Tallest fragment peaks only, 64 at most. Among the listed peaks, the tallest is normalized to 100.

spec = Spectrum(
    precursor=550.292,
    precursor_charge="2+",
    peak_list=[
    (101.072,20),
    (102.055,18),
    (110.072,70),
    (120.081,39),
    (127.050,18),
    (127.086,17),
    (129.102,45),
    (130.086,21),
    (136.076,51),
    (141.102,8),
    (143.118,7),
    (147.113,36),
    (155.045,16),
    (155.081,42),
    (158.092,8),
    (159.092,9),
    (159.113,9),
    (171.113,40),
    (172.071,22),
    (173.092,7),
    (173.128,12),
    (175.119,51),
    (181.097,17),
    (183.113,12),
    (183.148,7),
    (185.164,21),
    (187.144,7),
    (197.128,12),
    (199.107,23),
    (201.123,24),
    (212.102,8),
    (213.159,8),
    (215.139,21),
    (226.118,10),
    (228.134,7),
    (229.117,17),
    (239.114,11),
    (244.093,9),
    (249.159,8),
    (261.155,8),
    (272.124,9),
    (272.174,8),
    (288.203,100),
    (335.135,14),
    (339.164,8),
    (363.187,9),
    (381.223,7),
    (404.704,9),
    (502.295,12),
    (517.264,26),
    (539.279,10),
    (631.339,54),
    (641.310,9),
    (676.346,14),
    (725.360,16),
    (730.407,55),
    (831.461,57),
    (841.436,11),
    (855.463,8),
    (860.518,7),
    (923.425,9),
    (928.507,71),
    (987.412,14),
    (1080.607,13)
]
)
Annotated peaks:
175.119	y1
288.203	y2
502.295	y4
631.339	y5
730.407	y6
831.461	y7
928.507	y8
172.071	b2
158.092	y1-NH3
155.045	b2-NH3
641.310	internal-PTVEVD
102.055	immonium E
Proposed sequence: GNPTVEVDLR, probability 0.99
Mods: none
Elemental formula: C46H78N14O17
Monoisotopic mass: 1098.5669 Da
Backbone bonds with an ion: 7 of 9
Source protein: phosphopyruvate hydratase (eno2, Q6GQM9)
Residues: 16-25
Protein's organism: Danio rerio
Stretches of unproven order: G1-N2, V7-D8

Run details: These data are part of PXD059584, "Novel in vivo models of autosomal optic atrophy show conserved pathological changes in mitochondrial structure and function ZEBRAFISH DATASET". The sample comes from Danio rerio. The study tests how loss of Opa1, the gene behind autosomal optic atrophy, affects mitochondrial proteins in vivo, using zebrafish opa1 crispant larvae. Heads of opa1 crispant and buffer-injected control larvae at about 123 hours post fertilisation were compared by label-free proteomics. The sample: material: larval heads. The protein sample was treated with trypsin for digestion. Mass spectrometer used: Q Exactive. Fragments with a clear isotope pattern were recalculated as singly charged ions.